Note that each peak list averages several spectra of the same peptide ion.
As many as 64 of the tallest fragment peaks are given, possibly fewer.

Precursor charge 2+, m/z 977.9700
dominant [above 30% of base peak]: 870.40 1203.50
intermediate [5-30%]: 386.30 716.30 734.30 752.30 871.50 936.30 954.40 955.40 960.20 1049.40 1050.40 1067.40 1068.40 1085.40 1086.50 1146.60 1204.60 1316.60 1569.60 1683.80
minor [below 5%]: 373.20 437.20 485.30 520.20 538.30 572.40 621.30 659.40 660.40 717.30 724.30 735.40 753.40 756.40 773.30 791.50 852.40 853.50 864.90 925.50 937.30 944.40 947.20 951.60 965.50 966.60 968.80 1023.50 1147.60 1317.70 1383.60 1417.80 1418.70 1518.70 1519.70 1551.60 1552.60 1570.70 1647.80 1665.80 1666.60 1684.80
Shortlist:
- FC[+57.0215]ETTIGYLPNSSVNPR (very strong, 99%)
Modifications: carbamidomethylation on C2; Molecular formula: C85H131N23O28S; Explained intensity: 84%; Source protein: Glycerol-3-phosphate dehydrogenase [NAD(+)] 2 (gpd2, Q09845); Order not shown by the fragments: F1-C2, Y8-L9, P16-R17
What each peak is:
870.40 → y8
1203.50 → y11
1067.40 → b9-H2O
1204.60 → y11 isotope
871.50 → y8 isotope
954.40 → b8-H2O
1085.40 → b9
1146.60 → y10
734.30 → b6-H2O
1316.60 → y12
1068.40 → b9-H2O isotope
1683.80 → b15
955.40 → b8-H2O isotope
752.30 → b6
1569.60 → b14
1086.50 → b9 isotope
386.30 → y3
1684.80 → b15 isotope
1317.70 → y12 isotope
1147.60 → y10 isotope
1417.80 → y13
659.40 → y6
572.40 → y5
1570.70 → b14 isotope
1551.60 → b14-H2O
773.30 → y7
791.50 → b7-H2O
756.40 → y7-NH3
853.50 → y8-NH3
735.40 → b6-H2O isotope
1518.70 → y14
1666.60 → b15-NH3
965.50 → y9-H2O
1418.70 → y13 isotope
621.30 → b5-H2O
538.30 → b4
1383.60 → b12
520.20 → b4-H2O
852.40 → y8-H2O
1665.80 → b15-H2O
1647.80 → y15
437.20 → b3
753.40 → b6 isotope
660.40 → y6 isotope
485.30 → y4
724.30 → a6
1519.70 → y14 isotope

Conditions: Source species: Schizosaccharomyces pombe. Acquired with CID fragmentation. Low-resolution MS/MS; allow 0.5 m/z on fragment masses.